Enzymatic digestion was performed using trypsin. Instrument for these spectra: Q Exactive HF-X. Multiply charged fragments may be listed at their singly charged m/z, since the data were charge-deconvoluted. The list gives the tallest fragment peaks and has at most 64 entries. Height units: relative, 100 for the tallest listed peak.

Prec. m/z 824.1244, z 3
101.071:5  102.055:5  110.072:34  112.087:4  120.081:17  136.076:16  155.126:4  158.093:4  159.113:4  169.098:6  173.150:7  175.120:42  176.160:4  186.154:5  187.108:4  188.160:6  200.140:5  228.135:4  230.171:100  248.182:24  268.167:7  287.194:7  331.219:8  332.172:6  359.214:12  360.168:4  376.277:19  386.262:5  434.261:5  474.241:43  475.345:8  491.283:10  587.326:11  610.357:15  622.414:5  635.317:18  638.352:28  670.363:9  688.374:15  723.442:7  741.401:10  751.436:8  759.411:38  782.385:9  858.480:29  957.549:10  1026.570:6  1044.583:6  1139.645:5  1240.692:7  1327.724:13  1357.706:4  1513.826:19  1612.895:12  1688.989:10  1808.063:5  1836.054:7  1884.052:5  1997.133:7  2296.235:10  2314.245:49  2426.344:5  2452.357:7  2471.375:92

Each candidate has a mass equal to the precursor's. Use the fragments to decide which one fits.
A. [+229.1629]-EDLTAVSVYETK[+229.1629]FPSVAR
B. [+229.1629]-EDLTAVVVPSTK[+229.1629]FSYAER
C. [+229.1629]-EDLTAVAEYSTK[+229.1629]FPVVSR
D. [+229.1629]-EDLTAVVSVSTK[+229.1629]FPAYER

D fits best. Ion types: b and y; matched: 12 for A, 14 for B, 11 for C and 20 for D.

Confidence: high
Peak identities: E immonium (102.055), R-NH3 immonium (112.087), F immonium (120.081), Y immonium (136.076), y1-NH3 (158.093), VS-CO internal (159.113), PA internal (169.098), y1 (175.120), VS internal (187.108), intact tag (230.171), a1 (331.219), b1 (359.214), b2 (474.241), b3 (587.326), y5 (635.317), b4-H2O (670.363), b4 (688.374), b5-H2O (741.401), b5 (759.411), y6 (782.385), b6 (858.480), b7 (957.549), b8-H2O (1026.570), b8 (1044.583), y7 (1139.645), y8 (1240.692), y9 (1327.724), y11 (1513.826), y12 (1612.895), b12 (1688.989), a13 (1808.063), b13 (1836.054), y15 (1884.052), y16 (1997.133)